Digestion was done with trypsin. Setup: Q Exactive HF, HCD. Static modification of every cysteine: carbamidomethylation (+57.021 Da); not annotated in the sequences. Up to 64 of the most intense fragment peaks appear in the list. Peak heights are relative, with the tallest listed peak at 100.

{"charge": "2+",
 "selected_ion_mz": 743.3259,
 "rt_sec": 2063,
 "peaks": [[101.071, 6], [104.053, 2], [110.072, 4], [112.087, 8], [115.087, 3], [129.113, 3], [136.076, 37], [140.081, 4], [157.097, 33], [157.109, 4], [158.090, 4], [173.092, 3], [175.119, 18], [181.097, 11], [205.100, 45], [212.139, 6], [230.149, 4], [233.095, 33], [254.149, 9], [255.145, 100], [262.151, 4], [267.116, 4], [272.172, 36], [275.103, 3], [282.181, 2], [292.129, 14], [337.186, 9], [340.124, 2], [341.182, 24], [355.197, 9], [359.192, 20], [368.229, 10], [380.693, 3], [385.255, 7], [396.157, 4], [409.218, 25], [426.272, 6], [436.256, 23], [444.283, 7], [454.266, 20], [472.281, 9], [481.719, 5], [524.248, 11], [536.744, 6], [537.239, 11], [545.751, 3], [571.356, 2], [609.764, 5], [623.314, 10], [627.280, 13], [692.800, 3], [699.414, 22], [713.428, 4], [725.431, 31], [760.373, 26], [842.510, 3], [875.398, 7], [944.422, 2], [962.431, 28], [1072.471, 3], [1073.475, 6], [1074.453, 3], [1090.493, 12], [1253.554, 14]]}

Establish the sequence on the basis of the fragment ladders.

Precursor m/z 743.3259 at 2+ works out to 1484.637 Da neutral mass.

y series from the C-terminal end, starting value H2O + H+ (19.018):
y1 175.119: +156.101 = R
y2 262.151: +87.032 = S
y3 409.218: +147.067 = F
y4 524.248: +115.030 = D
y5 623.314: +99.066 = V
y6 760.373: +137.059 = H
y7 875.398: +115.025 = D
y8 962.431: +87.033 = S
y9 1090.493: +128.062 = Q
y10 1253.554: +163.061 = Y
From the last y ion to the intact peptide (MH+): 232.09 = possibly M + T

b ladder (N-terminus first), start = proton (1.007):
b2 233.095: +232.088 = possibly M + T
b3 396.157: +163.062 = Y

Together the steps give [gap 232.088]YQSDHVDFSR, with each open stretch written as its mass.

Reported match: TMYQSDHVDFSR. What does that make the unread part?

Gap 232.088 -> TM (232.088)
Calculated mass 1484.635 Da; observed 1484.637 Da.

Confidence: secure
Identified fragments: imm Q (101.071), imm M (104.053), imm H (110.072), imm R-NH3 (112.087), imm R (129.113), imm Y (136.076), y1-H2O (157.109), y1-NH3 (158.090), y1 (175.119), a2 (205.100), b2 (233.095), y2 (262.151), int. YQ (292.129), int. SDH (340.124), y6++ (380.693), b3 (396.157), y3 (409.218), y8++ (481.719), y4 (524.248), y9-H2O++ (536.744), y9-NH3++ (537.239), y9++ (545.751), y5 (623.314), y10++ (627.280), y11++ (692.800), y6 (760.373), y7 (875.398), y8-H2O (944.422), y8 (962.431), y9-H2O (1072.471), y9 (1090.493), y10 (1253.554)